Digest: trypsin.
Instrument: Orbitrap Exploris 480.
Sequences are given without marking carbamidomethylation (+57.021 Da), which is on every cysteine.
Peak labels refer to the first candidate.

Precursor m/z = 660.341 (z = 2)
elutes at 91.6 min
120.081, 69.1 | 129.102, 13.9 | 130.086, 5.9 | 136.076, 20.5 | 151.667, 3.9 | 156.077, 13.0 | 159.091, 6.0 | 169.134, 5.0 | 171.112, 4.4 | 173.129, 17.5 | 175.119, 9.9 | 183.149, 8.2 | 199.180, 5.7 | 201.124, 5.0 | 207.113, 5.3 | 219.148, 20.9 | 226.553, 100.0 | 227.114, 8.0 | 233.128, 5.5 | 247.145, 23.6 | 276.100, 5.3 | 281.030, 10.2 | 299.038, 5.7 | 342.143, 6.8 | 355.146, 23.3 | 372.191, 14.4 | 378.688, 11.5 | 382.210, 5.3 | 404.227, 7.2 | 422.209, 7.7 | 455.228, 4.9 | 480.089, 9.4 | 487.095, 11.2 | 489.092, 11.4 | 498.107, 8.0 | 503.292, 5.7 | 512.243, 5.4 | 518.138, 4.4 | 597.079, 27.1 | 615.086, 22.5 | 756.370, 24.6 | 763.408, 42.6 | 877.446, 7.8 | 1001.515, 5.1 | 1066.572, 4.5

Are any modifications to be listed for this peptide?
Yes. Mods: cyclisation to pyroglutamate on the N-terminus.

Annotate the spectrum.
y1 +R (175.119), y4 +AAS (404.227), y5 +V (503.292), y7 +PY (763.408), y7 2+ (382.210), y8 +N (877.446), b3 +(-17.03)-QLF (372.191), b2-H2O (207.113), immonium F (120.081), immonium Y (136.076)

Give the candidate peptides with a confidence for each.
(-17.03)-QLFANPYVAASR
How sure: 99%

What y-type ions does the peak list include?
y1, y4, y5, y7 and y8.

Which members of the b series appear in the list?
b3.

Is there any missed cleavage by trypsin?
No.

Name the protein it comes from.
Methylmalonyl-CoA carboxyltransferase (CBS1_05640, A0AAE5XBQ1), residues 463 to 474.